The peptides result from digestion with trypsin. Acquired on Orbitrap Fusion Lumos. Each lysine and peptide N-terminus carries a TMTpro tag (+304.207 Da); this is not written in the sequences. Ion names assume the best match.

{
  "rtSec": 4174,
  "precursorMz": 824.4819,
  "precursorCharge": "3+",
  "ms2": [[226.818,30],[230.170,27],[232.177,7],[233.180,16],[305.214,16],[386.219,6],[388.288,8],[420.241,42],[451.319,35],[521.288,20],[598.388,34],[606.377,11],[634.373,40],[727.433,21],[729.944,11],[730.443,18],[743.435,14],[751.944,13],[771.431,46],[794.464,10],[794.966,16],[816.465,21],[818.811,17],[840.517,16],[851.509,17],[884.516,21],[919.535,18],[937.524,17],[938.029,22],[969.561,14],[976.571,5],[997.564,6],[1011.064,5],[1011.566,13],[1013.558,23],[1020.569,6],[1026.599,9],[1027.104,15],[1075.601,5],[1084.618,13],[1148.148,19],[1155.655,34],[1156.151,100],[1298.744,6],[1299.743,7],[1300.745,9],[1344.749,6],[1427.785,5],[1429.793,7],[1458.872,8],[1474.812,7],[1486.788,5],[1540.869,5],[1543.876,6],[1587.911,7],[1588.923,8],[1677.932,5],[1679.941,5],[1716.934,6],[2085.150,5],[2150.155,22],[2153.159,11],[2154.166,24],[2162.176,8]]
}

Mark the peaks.
y1 at 451.319, y2 at 598.388, y3 at 727.433, y4 at 840.517, y5 at 969.561, y7 at 1458.872, y7^2 at 729.944, y8 at 1587.911, y8^2 at 794.464, y10^2 at 919.535, y12^2 at 1026.599, b1 at 420.241, b2 at 521.288, b3 at 634.373, b4 at 771.431, b4^2 at 386.219, b5 at 884.516, b6 at 1013.558, b8^2 at 751.944, b9^2 at 816.465, b11^2 at 937.524, b12^2 at 1011.064, b8-17^2 at 743.435, a3 at 606.377, parent-17^3 at 818.811, whole tag at 305.214, y7^2 13C at 730.443, y8^2 13C at 794.966, b11^2 13C at 938.029, y12^2 13C at 1027.104, y8 13C at 1588.923

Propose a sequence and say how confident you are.
DTLHLEGKELEFK
Conf.: firm

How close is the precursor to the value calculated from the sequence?
theoretical_mz=824.4824; error=-0.6 ppm.

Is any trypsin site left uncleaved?
1, after K8.